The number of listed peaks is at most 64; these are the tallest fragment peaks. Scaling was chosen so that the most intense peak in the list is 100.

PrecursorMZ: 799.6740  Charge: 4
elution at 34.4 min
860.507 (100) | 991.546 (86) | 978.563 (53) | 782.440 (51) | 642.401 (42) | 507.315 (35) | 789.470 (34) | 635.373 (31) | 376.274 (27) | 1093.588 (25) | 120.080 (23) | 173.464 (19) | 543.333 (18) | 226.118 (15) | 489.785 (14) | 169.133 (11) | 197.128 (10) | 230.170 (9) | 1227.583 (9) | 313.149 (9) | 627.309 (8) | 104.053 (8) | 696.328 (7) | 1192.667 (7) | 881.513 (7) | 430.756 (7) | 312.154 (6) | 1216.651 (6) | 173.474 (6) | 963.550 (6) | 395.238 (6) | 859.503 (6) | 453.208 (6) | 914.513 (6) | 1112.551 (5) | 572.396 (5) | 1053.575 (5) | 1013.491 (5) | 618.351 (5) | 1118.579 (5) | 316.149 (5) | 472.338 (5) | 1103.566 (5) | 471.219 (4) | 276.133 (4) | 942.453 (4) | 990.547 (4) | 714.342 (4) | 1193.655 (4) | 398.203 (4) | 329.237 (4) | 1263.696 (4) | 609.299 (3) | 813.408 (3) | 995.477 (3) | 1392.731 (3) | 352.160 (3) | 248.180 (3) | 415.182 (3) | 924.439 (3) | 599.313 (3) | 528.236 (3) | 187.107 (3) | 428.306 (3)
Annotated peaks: {"y1+ +K(+229.16)": 376.274, "y2+ +M": 507.315, "y3+ +Q": 635.373, "y4+ +F": 782.440, "y5+ +V": 881.513, "y6+ +P": 978.563, "y6++": 489.785, "y7+ +D": 1093.588, "y8+ +V": 1192.667, "y9+ +A": 1263.696, "y10+ +E": 1392.731, "b1+ +(+229.16)-V": 329.237, "b2+ +V": 428.306, "b3+ +D": 543.333, "b4+ +V": 642.401, "b5+ +F": 789.470, "b6+ +A": 860.507, "b7+ +M": 991.546, "b9+ +PQ": 1216.651, "y3-NH3+": 618.351, "a7+": 963.550, "int(PV-CO)": 169.133, "int(VS)": 187.107, "int(PV)": 197.128, "int(PQ)": 226.118, "int(FQ)": 276.133, "int(VDP)": 312.154, "int(PQS)": 313.149, "int(SVE)": 316.149, "int(EAVD)": 415.182, "int(PQSGT)": 471.219, "int(PQSGTG)": 528.236, "immonium M": 104.053, "immonium F": 120.080, "whole tag": 230.170}
Peptide: (+229.16)-VVDVFAMPQSGTGVSVEAVDPVFQMK(+229.16) 99%
Mods: a TMT 6/10/11-plex tag on the N-terminus and a TMT 6/10/11-plex tag on K26; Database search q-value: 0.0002; Species: Chaetomium thermophilum; Observed mass: 3194.667 Da; Order not shown by the fragments: P8-Q9, S10-V16

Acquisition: Taxon: Thermochaetoides thermophila. Sample conditions: strain: CGMCC 3.17990; material: mycelium; medium: CCM medium; time: 3 days growth; temperature: 30, 50 and 55 °C mixed in one TMT set; fraction: 9. Enzymatic digestion was performed using trypsin. For these measurements the instrument was Q Exactive Plus and fragmentation was done by HCD.